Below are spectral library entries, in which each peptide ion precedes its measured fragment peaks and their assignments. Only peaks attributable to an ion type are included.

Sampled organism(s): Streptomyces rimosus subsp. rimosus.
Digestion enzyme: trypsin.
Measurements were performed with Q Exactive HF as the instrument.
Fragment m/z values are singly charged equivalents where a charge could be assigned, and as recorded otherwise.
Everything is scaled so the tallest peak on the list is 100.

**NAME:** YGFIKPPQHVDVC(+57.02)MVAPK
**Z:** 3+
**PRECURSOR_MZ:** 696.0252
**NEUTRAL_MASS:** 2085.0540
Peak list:
m/z=1672.797 rel=7 label=b14
m/z=1477.730 rel=100 label=y13
m/z=1380.676 rel=4 label=y12
m/z=1362.673 rel=7 label=y12-H2O
m/z=1282.661 rel=11 label=b11
m/z=1155.570 rel=16 label=y10
m/z=1068.564 rel=10 label=b9
m/z=1040.565 rel=5 label=a9
m/z=1018.511 rel=16 label=y9
m/z=931.507 rel=18 label=b8
m/z=919.438 rel=26 label=y8
m/z=803.415 rel=23 label=y14++
m/z=771.389 rel=17 label=b13++
m/z=705.342 rel=5 label=y6
m/z=690.844 rel=5 label=y12++
m/z=674.324 rel=8 label=internal PPQHVD
m/z=481.245 rel=6 label=b4
m/z=460.234 rel=6 label=internal PPQH
m/z=453.253 rel=11 label=a4
m/z=391.149 rel=4 label=internal VC(+57.02)M
m/z=375.132 rel=4 label=internal DVC(+57.02)
m/z=368.161 rel=43 label=b3
m/z=323.173 rel=5 label=internal PPQ
m/z=315.203 rel=20 label=y3
m/z=244.166 rel=61 label=y2
m/z=242.187 rel=6 label=internal IK
m/z=226.155 rel=13 label=y2-H2O
m/z=221.092 rel=20 label=b2
m/z=193.098 rel=6 label=a2
m/z=171.113 rel=17 label=internal VA
m/z=147.113 rel=14 label=y1
Reliability: high

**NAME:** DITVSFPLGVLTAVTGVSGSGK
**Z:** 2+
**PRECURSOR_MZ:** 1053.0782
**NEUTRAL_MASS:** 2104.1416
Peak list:
m/z=1676.926 rel=19 label=y18
m/z=1589.893 rel=11 label=y17
m/z=1442.825 rel=100 label=y16
m/z=1424.815 rel=3 label=y16-H2O
m/z=1345.774 rel=5 label=y15
m/z=1232.688 rel=20 label=y14
m/z=1175.668 rel=6 label=y13
m/z=1076.599 rel=25 label=y12
m/z=963.513 rel=19 label=y11
m/z=862.467 rel=12 label=y10
m/z=795.454 rel=4 label=y17++
m/z=791.429 rel=13 label=y9
m/z=692.359 rel=21 label=y8
m/z=645.325 rel=4 label=b6-H2O
m/z=591.312 rel=11 label=y7
m/z=516.267 rel=5 label=b5
m/z=498.258 rel=11 label=b5-H2O
m/z=480.319 rel=4 label=internal PLGVL
m/z=435.221 rel=14 label=y5
m/z=429.236 rel=4 label=b4
m/z=417.212 rel=4 label=y5-H2O
m/z=411.225 rel=14 label=b4-H2O
m/z=367.235 rel=7 label=internal PLGV
m/z=348.190 rel=4 label=y4
m/z=330.166 rel=19 label=b3
m/z=312.156 rel=28 label=b3-H2O
m/z=288.156 rel=4 label=internal TVS
m/z=270.146 rel=10 label=internal TVS-H2O
m/z=268.166 rel=4 label=internal PLG
m/z=229.119 rel=11 label=b2
m/z=215.140 rel=3 label=internal IT
m/z=211.145 rel=3 label=internal PL
m/z=201.124 rel=16 label=a2
m/z=183.150 rel=4 label=internal PL-CO
Reliability: high